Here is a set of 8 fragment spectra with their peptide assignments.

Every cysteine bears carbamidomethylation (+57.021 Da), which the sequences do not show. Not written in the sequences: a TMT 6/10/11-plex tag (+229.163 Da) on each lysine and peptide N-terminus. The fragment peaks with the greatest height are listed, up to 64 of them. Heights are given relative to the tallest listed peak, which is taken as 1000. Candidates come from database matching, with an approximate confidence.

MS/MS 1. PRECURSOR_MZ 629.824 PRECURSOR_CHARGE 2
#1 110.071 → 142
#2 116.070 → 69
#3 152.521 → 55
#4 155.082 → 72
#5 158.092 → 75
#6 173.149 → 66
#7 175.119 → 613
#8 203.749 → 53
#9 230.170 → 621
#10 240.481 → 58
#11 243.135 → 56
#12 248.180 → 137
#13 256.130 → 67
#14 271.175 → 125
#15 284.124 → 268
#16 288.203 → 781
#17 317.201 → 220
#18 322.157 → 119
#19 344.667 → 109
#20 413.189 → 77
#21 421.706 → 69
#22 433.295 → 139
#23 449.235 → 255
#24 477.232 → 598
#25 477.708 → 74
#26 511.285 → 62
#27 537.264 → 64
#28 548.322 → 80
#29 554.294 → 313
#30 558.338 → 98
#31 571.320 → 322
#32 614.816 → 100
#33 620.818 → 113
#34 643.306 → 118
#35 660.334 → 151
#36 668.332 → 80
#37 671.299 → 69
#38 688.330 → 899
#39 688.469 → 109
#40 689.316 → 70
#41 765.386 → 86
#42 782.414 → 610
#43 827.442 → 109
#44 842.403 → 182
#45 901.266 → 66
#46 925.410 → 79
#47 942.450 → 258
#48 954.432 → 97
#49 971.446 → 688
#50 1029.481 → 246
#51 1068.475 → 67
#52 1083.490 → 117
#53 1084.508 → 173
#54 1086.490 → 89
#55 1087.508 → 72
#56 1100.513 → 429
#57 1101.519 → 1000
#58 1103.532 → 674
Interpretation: SCPNPGEIR 99%
Molecular formula: C49[13C]4H88N15[15N]O17S
Calculated monoisotopic mass: 1257.6339 Da
Intensity explained: 59%
Residues the ladder does not order: P3-N4, P5-G6
Fragment annotation:
175.119: y1 +R
288.203: y2 +I
571.320: y5 +PGE
782.414: y7 +PN
942.450: y8 +C
317.201: b1 +S
477.232: b2 +C
688.330: b4 +PN
842.403: b6 +PG
971.446: b7 +E
158.092: y1-NH3
271.175: y2-NH3
554.294: y5-NH3
668.332: y6-NH3
765.386: y7-NH3
671.299: b4-NH3
449.235: a2
660.334: a4
620.818: prec-H2O 2+
155.082: internal PG
243.135: internal EI
284.124: internal PGE
230.170: cleaved tag

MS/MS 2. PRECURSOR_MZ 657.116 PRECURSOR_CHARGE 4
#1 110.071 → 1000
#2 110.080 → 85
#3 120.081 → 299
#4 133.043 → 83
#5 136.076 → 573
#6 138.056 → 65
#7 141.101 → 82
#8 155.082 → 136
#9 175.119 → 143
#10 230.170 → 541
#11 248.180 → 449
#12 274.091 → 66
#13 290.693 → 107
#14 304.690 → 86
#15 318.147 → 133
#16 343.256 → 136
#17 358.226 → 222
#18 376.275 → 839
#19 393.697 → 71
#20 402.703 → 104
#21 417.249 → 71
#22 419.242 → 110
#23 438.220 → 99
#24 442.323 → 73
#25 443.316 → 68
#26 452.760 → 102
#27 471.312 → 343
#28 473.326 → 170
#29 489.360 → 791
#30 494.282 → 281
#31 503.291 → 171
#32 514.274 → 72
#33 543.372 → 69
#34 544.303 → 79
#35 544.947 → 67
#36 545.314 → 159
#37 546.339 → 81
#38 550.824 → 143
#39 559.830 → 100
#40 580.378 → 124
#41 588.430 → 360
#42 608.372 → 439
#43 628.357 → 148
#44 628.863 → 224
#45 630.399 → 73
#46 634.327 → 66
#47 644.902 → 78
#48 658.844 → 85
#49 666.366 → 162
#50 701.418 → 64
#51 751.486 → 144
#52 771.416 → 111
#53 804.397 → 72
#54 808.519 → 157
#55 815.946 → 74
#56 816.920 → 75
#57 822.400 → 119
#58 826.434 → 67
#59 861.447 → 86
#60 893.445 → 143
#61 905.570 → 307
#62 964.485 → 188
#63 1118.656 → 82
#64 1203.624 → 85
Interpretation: QLHPAGATIHFSCAPGYVLK 99%
Molecular formula: C115[13C]8H191N29[15N]2O30S
Calculated monoisotopic mass: 2624.4303 Da
Intensity explained: 69%
Residues the ladder does not order: P4-G6, F11-A14
Fragment annotation:
376.275: y1 +K
489.360: y2 +L
588.430: y3 +V
751.486: y4 +Y
808.519: y5 +G
905.570: y6 +P
358.226: b1 +Q
471.312: b2 +L
608.372: b3 +H
304.690: b3 2+
417.249: b6 2+ +PAG
452.760: b7 2+ +A
503.291: b8 2+ +T
1118.656: b9 +I
559.830: b9 2+
628.357: b10 2+ +H
419.242: b10 3+
494.282: b8-H2O 2+
550.824: b9-H2O 2+
816.920: b13-NH3 2+
443.316: a2
580.378: a3
155.082: internal PG
318.147: internal PGY
110.071: immonium H
120.081: immonium F
133.043: immonium C(cam)
136.076: immonium Y
230.170: cleaved tag
628.863: b10 2+ iso1

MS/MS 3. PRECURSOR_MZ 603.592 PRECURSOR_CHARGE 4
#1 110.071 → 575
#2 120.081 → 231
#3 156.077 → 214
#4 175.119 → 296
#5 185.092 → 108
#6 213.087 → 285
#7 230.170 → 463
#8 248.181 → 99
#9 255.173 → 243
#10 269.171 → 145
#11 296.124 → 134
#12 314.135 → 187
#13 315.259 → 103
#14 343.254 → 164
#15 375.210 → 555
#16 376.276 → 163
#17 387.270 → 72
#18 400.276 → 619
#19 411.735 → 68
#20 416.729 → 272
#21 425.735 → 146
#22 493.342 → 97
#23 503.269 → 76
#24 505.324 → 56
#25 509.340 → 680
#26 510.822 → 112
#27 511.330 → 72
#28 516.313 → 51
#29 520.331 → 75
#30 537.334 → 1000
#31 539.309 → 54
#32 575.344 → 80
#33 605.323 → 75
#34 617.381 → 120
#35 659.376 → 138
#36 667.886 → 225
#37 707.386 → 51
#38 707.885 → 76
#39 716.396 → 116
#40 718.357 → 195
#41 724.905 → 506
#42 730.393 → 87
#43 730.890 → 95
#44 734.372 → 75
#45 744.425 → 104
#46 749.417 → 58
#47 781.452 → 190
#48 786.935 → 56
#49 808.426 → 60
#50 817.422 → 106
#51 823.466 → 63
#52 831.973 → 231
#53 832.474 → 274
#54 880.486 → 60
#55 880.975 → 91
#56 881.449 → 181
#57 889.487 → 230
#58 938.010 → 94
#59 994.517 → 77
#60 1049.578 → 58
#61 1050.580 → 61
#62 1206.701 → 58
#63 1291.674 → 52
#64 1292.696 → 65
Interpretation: LGHPDTLNQGEFKELVR 99%
Molecular formula: C102[13C]8H177N27[15N]2O31
Calculated monoisotopic mass: 2410.3374 Da
Intensity explained: 75%
Residues the ladder does not order: F12-K13, L15-V16
Fragment annotation:
175.119: y1 +R
387.270: y3 +LV
516.313: y4 +E
510.822: y6 2+ +FK
575.344: y7 2+ +E
1206.701: y8 +G
667.886: y9 2+ +Q
724.905: y10 2+ +N
781.452: y11 2+ +L
831.973: y12 2+ +T
889.487: y13 2+ +D
938.010: y14 2+ +P
343.254: b1 +L
400.276: b2 +G
537.334: b3 +H
269.171: b3 2+
749.417: b5 +PD
375.210: b5 2+
425.735: b6 2+ +T
659.376: y9-NH3 2+
716.396: y10-NH3 2+
823.466: y12-NH3 2+
880.486: y13-H2O 2+
880.975: y13-NH3 2+
416.729: b6-H2O 2+
315.259: a1
509.340: a3
185.092: internal PD-CO
213.087: internal PD
296.124: internal PDT-H2O
314.135: internal PDT
110.071: immonium H
120.081: immonium F
230.170: cleaved tag
832.474: y12 2+ iso1

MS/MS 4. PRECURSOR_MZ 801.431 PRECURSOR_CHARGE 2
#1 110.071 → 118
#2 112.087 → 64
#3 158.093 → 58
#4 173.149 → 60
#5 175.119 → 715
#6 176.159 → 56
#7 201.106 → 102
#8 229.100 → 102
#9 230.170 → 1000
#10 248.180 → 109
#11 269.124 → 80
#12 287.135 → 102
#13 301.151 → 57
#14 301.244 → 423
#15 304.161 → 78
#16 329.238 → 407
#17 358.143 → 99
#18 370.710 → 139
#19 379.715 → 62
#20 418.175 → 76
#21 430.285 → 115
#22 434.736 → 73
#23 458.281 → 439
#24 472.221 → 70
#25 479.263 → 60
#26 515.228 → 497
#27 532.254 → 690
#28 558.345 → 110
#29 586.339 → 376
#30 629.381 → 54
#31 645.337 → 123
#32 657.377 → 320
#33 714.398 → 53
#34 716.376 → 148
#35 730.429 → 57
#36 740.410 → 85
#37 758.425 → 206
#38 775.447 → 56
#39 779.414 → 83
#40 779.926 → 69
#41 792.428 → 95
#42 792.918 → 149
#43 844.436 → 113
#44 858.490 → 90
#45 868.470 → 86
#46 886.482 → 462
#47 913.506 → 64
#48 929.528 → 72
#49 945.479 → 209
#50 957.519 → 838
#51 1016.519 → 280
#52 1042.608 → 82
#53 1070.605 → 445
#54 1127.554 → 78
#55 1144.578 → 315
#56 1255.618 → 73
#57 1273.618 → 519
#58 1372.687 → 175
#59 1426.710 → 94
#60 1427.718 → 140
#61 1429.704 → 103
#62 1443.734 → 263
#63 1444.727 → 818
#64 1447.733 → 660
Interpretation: VEQATQAIPMER 99%
Molecular formula: C65[13C]4H117N18[15N]O22S
Calculated monoisotopic mass: 1600.8446 Da
Intensity explained: 75%
Residues the ladder does not order: P9-M10
Fragment annotation:
175.119: y1 +R
304.161: y2 +E
532.254: y4 +PM
645.337: y5 +I
716.376: y6 +A
844.436: y7 +Q
945.479: y8 +T
1016.519: y9 +A
1144.578: y10 +Q
1273.618: y11 +E
329.238: b1 +V
458.281: b2 +E
586.339: b3 +Q
657.377: b4 +A
758.425: b5 +T
886.482: b6 +Q
957.519: b7 +A
1070.605: b8 +I
158.093: y1-NH3
287.135: y2-NH3
418.175: y3-NH3
515.228: y4-NH3
1127.554: y10-NH3
1255.618: y11-H2O
740.410: b5-H2O
868.470: b6-H2O
301.244: a1
430.285: a2
558.345: a3
629.381: a4
730.429: a5
858.490: a6
929.528: a7
1042.608: a8
792.428: prec-H2O 2+
792.918: prec-NH3 2+
201.106: internal PM-CO
229.100: internal PM
301.151: internal QAT
358.143: internal PME
112.087: immonium R-NH3
230.170: cleaved tag

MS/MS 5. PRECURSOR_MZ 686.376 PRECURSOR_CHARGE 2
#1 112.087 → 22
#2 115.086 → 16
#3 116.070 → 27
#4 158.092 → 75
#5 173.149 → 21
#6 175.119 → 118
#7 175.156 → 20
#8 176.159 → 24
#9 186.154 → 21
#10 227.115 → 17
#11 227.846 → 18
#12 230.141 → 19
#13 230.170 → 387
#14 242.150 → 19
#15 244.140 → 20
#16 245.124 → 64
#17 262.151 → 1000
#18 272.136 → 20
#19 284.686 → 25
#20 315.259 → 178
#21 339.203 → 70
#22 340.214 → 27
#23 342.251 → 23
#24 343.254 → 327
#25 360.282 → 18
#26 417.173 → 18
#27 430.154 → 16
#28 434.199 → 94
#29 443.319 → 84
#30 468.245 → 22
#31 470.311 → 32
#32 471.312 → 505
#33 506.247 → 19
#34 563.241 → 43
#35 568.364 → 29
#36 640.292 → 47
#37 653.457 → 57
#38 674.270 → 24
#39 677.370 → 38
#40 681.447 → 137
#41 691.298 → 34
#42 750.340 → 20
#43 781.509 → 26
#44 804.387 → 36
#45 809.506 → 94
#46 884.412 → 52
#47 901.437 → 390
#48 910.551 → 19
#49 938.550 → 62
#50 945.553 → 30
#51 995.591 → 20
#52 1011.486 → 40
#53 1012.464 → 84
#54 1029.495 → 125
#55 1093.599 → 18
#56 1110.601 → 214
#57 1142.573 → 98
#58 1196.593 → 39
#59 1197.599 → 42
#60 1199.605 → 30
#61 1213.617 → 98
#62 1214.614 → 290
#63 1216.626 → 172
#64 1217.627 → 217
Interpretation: LQPLQEGDSR 99%
Molecular formula: C55[13C]4H99N16[15N]O20
Calculated monoisotopic mass: 1370.7357 Da
Intensity explained: 77%
Residues the ladder does not order: G7-D8
Fragment annotation:
175.119: y1 +R
262.151: y2 +S
434.199: y4 +GD
563.241: y5 +E
691.298: y6 +Q
804.387: y7 +L
901.437: y8 +P
1029.495: y9 +Q
343.254: b1 +L
471.312: b2 +Q
568.364: b3 +P
681.447: b4 +L
809.506: b5 +Q
938.550: b6 +E
1110.601: b8 +GD
158.092: y1-NH3
244.140: y2-H2O
245.124: y2-NH3
417.173: y4-NH3
674.270: y6-NH3
884.412: y8-NH3
1011.486: y9-H2O
1012.464: y9-NH3
506.247: y9-H2O 2+
315.259: a1
443.319: a2
653.457: a4
781.509: a5
910.551: a6
677.370: prec-H2O 2+
242.150: internal LQ
339.203: internal QPL
430.154: internal QEGD
468.245: internal PLQE
640.292: internal PLQEGD
112.087: immonium R-NH3
230.170: cleaved tag

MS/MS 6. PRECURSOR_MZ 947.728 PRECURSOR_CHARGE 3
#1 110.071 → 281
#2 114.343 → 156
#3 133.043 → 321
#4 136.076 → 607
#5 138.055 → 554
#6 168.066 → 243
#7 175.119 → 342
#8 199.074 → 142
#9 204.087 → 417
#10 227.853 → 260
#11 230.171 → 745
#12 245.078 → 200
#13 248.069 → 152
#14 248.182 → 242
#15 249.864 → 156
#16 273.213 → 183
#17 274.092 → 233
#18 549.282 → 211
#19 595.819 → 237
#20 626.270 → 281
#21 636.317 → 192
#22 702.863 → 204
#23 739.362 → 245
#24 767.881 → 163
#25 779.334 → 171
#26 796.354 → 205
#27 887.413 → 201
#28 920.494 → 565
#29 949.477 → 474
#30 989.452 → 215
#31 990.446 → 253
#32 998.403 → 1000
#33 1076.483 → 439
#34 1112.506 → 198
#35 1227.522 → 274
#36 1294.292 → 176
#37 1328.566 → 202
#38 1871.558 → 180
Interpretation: DGFSCSDIDECSYSSYLCQYR 90%
Molecular formula: C116[13C]4H174N29[15N]O44S3
Calculated monoisotopic mass: 2840.1567 Da
Intensity explained: 42%
Residues the ladder does not order: D1-F3, S6-D7, I8-Y13, S15-Y16, C18-Y20
Fragment annotation:
175.119: y1 +R
626.270: y4 +CQY
739.362: y5 +L
989.452: y7 +SY
1076.483: y8 +S
549.282: b3 +DGF
636.317: b4 +S
796.354: b5 +C
998.403: b7 +SD
133.043: immonium C(cam)
136.076: immonium Y
230.171: cleaved tag

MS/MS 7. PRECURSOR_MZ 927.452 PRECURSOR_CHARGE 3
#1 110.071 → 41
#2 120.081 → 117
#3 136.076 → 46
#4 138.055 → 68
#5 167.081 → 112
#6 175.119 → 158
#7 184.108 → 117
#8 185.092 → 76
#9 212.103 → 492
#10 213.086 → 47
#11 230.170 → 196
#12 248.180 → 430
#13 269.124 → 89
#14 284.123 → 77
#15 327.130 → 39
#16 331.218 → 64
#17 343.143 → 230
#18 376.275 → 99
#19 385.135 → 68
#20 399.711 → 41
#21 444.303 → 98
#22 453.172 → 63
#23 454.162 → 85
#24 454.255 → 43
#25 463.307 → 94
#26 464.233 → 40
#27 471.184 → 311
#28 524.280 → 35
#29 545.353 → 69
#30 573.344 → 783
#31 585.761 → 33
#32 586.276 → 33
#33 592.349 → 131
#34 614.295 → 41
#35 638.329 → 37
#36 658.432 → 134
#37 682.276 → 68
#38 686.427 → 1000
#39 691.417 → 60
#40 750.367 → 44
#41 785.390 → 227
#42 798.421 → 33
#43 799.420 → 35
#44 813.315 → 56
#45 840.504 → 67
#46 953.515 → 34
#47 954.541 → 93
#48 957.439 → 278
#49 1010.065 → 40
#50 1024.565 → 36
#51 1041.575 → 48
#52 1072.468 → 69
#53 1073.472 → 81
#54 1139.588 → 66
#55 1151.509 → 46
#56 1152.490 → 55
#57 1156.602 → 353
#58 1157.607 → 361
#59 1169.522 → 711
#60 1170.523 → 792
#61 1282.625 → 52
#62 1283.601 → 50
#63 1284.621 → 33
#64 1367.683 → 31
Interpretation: TLEIPGNSDPNMIPDGDFNSYVR 99%
Molecular formula: C118[13C]4H187N30[15N]O41S
Calculated monoisotopic mass: 2779.3326 Da
Intensity explained: 79%
Residues the ladder does not order: P5-G6, P10-N11, M12-I13, G16-D17, S20-V22
Fragment annotation:
175.119: y1 +R
524.280: y4 +SYV
638.329: y5 +N
785.390: y6 +F
957.439: y8 +GD
1072.468: y9 +D
1169.522: y10 +P
331.218: b1 +T
444.303: b2 +L
573.344: b3 +E
686.427: b4 +I
840.504: b6 +PG
954.541: b7 +N
1041.575: b8 +S
1156.602: b9 +D
1367.683: b11 +PN
1151.509: y10-H2O
1152.490: y10-NH3
1139.588: b9-NH3
545.353: a3
658.432: a4
184.108: internal PN-CO
185.092: internal DP-CO
212.103: internal PN
213.086: internal DP
269.124: internal PGN
327.130: internal DPN
343.143: internal PNM
385.135: internal PDGD
471.184: internal PGNSD
120.081: immonium F
136.076: immonium Y
230.170: cleaved tag
1073.472: y9 iso1
1157.607: b9 iso1
1170.523: y10 iso1

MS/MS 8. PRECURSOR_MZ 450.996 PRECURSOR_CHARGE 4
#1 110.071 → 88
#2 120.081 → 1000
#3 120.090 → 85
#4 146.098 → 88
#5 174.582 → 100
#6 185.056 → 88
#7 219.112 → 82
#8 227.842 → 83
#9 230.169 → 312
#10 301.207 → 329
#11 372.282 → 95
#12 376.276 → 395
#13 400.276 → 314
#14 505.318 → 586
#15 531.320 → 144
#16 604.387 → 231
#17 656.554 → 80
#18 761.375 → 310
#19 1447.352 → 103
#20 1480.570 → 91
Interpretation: AVMDDFAAFVEK 99%
Molecular formula: C77[13C]8H131N15[15N]2O23S
Calculated monoisotopic mass: 1799.9534 Da
Intensity explained: 83%
Residues the ladder does not order: F6-F9
Fragment annotation:
376.276: y1 +K
505.318: y2 +E
604.387: y3 +V
301.207: b1 +A
400.276: b2 +V
531.320: b3 +M
761.375: b5 +DD
372.282: a2
219.112: internal FA
120.081: immonium F
230.169: cleaved tag

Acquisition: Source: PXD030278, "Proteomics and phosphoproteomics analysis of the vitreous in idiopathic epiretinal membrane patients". The sample originates from Homo sapiens. Conditions of this sample: material: vitreous humor. The protease here was trypsin. Peptides were fragmented with HCD and the spectra were recorded on Orbitrap Exploris 480.